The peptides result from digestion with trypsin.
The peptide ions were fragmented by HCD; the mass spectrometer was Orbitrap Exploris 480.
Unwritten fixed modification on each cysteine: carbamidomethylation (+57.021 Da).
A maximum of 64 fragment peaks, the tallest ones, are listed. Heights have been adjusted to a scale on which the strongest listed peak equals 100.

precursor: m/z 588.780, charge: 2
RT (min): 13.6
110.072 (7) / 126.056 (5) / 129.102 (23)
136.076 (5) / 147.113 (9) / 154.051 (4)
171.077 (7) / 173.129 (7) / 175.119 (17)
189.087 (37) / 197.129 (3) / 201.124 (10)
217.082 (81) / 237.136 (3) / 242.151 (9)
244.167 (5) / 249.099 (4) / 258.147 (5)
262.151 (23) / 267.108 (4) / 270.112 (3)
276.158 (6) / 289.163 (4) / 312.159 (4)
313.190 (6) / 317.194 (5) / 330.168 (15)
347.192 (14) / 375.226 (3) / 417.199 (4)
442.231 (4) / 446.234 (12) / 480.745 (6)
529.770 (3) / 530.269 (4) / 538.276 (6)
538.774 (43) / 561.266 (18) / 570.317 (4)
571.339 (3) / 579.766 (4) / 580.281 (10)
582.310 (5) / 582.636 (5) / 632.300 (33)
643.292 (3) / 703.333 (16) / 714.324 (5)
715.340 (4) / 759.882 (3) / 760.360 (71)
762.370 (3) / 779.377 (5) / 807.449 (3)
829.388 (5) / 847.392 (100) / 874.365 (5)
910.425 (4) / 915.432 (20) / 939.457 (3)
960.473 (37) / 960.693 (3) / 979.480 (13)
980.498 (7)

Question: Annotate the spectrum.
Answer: 847.392 (y9) | 217.082 (b2) | 760.360 (y8) | 189.087 (a2) | 960.473 (y10) | 632.300 (y6) | 561.266 (y5) | 175.119 (y1) | 703.333 (y7) | 330.168 (b3) | 446.234 (y4) | 201.124 (int(LS)) | 173.129 (int(LS-CO)) | 480.745 (y10++) | 317.194 (y3) | 829.388 (y9-H2O) | 258.147 (int(LSG)) | 417.199 (b4) | 312.159 (b3-H2O)

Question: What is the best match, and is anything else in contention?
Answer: SELSGAADEAAR
Posterior probability: 0.99

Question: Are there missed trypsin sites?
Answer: There are none.